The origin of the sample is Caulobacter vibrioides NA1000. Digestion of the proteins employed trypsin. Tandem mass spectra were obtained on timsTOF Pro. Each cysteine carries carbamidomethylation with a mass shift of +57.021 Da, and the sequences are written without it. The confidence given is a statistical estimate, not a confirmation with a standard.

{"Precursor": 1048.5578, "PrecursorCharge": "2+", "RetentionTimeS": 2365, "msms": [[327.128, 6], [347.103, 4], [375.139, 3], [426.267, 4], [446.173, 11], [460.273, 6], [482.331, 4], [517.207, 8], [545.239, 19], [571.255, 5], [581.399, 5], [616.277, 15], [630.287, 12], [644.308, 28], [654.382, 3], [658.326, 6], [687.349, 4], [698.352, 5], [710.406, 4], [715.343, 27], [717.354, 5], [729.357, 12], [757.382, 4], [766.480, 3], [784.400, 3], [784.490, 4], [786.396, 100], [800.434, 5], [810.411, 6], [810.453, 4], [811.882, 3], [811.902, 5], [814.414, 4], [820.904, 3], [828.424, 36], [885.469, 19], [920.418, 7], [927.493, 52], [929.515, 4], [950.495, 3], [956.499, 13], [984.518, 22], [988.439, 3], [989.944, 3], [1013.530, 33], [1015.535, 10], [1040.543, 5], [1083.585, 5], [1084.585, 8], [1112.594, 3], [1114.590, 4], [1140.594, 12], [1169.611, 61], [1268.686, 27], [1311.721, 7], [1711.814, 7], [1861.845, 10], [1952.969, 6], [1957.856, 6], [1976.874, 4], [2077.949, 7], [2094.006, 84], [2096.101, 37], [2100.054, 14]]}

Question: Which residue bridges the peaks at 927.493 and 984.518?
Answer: The distance between the peaks is 57.025, which fits the residue mass of glycine (G), 57.021.

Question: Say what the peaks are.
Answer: y4 at 460.273, y7 at 786.396, y8 at 885.469, y9 at 956.499, y10 at 1013.530, y11 at 1112.594, y12 at 1169.611, y13 at 1268.686, b5 at 545.239, b6 at 644.308, b7 at 715.343, b8 at 828.424, b9 at 927.493, b10 at 984.518, b11 at 1083.585, b12 at 1140.594, b8-H2O at 810.411, a7 at 687.349, a8 at 800.434, p at 2096.101, internal PND at 327.128, internal ACD at 347.103, internal VACD at 446.173

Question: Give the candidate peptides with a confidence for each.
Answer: VVACDVALVGVGAVPNDELAK
Assignment confidence: 0.99

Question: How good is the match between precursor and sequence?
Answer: The error is +1.3 ppm relative to the theoretical m/z of 1048.5564.

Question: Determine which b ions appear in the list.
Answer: b5, b6, b7, b8, b9, b10, b11 and b12.

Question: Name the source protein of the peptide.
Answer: Phenylpropionate dioxygenase ferredoxin reductase subunit (CCNA_03640, A0A0H3CFH7), residues 235 to 255.